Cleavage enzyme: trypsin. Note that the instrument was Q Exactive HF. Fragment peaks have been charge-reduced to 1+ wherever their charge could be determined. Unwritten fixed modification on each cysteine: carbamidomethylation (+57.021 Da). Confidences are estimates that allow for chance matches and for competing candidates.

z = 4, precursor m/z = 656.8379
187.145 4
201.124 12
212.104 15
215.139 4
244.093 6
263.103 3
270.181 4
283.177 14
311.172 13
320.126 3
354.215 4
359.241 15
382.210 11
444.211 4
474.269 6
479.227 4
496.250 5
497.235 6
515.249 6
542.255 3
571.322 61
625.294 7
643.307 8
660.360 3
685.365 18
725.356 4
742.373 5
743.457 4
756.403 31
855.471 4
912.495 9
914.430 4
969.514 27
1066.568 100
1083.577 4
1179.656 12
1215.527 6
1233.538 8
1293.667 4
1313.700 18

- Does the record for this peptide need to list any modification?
  None to report.

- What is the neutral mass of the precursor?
  2623.322 Da, which is the difference m/z − 1.00728 multiplied by 4.

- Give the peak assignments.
  359.241 -> y3 +ALR, 474.269 -> y4 +D, 571.322 -> y5 +P, 685.365 -> y6 +N, 756.403 -> y7 +A, 855.471 -> y8 +V, 912.495 -> y9 +G, 969.514 -> y10 +G, 1066.568 -> y11 +P, 1179.656 -> y12 +L, 201.124 -> b2 +TV, 444.211 -> b4 +DQ, 515.249 -> b5 +A, 643.307 -> b6 +Q, 742.373 -> b7 +V, 914.430 -> b9 +GD, 1233.538 -> b12 +FDG, 497.235 -> b5-18, 625.294 -> b6-18, 725.356 -> b7-17, 1215.527 -> b12-18, 212.104 -> internal NP, 244.093 -> internal DQ, 263.103 -> internal DF, 270.181 -> internal GLV, 311.172 -> internal PGGV, 320.126 -> internal GDF, 382.210 -> internal VANP, 496.250 -> internal PGGVAN

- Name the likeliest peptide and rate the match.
  1) TVDQAQVGDFDGLVLPGGVANPDALR (99%)